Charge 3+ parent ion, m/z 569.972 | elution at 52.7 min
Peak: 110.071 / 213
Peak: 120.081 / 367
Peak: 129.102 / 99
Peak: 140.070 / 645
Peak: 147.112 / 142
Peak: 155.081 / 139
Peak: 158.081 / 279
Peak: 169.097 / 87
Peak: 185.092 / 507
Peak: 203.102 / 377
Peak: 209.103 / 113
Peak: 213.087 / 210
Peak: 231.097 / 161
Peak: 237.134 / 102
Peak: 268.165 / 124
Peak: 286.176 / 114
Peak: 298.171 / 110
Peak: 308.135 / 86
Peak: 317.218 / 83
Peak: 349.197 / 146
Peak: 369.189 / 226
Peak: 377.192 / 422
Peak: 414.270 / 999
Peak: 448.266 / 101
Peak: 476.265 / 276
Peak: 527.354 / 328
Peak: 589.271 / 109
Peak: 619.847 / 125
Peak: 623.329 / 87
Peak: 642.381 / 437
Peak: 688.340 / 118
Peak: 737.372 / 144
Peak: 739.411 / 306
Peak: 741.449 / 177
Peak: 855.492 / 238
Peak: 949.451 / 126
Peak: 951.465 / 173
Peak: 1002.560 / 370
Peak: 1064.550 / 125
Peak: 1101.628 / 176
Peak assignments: y4 (414.270), y6 (642.381), PAAH internal (377.192), a2 (203.102), y9 (1002.560), immonium F (120.081), y5 (527.354), y14^2 (739.411), y8 (855.492), immonium H (110.071), b2-H2O (213.087), y7 (741.449), y10 (1101.628), b2 (231.097), y1 (147.112), PG internal (155.081), b9-H2O (949.451), y11^2 (619.847), LPG internal (268.165), b7-H2O (688.340), AH internal (209.103), b6-H2O (589.271), HV internal (237.134), y1-H2O (129.102), PAAHVF internal (623.329), PA internal (169.097), y3 (317.218)
Best candidate: ETPAAHVFNVDLPGLK 99%
Bond coverage: 11 of 15; Protein match: SHSP domain-containing protein (LOC100500475, C6T1V2); Location: 56-71; Species: Glycine max; Measured neutral mass: 1706.894 Da; Order not fixed by the main ion series: E1-T2, P3-A5, G14-L15

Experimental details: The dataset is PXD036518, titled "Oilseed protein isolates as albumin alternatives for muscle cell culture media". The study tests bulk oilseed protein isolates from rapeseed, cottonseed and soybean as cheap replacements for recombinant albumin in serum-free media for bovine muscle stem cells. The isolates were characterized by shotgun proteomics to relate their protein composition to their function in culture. Conditions of this sample: organism: Glycine max; material: soybean protein isolate; extract: alkaline extraction, acid precipitation, soluble at pH 7.2, ultrafiltration 3 kDa. Digestion was done with trypsin. Acquisition details: instrument Orbitrap Exploris 480, fragmentation HCD.